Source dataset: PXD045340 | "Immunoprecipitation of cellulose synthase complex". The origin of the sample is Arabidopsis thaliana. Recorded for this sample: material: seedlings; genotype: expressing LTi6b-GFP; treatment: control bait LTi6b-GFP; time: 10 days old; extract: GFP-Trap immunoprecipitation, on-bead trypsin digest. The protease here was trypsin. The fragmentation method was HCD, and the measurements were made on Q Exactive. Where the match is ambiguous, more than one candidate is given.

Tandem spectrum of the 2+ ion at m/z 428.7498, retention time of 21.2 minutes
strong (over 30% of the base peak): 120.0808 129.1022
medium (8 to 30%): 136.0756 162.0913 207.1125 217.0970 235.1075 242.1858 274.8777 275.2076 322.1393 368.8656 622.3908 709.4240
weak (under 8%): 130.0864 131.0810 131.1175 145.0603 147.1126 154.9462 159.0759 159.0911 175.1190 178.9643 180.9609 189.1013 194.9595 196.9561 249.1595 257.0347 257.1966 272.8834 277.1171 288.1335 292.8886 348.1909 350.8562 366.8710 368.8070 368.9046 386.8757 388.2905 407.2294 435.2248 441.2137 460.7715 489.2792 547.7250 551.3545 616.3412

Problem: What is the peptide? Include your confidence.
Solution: FSAYIKK
Estimated probability: 0.99

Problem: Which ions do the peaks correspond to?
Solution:
120.0808	F immonium
129.1022	y1-H2O
207.1125	a2
709.4240	y6
275.2076	y2
322.1393	int. SAY
136.0756	Y immonium
235.1075	b2
622.3908	y5
217.0970	b2-H2O
242.1858	int. IK
147.1126	y1
388.2905	y3
551.3545	y4
288.1335	b3-H2O
130.0864	y1-NH3
257.1966	y2-H2O
435.2248	int. SAYI
131.0810	int. SA-CO
159.0759	int. SA
348.1909	int. AYI

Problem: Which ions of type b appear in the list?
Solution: b2.

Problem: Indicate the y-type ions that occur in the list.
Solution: y1, y2, y3, y4, y5 and y6.

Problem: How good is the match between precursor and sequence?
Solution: By calculation the m/z is 428.7500, which means an error of -0.5 ppm.

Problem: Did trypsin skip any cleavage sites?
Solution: 1, located after K6.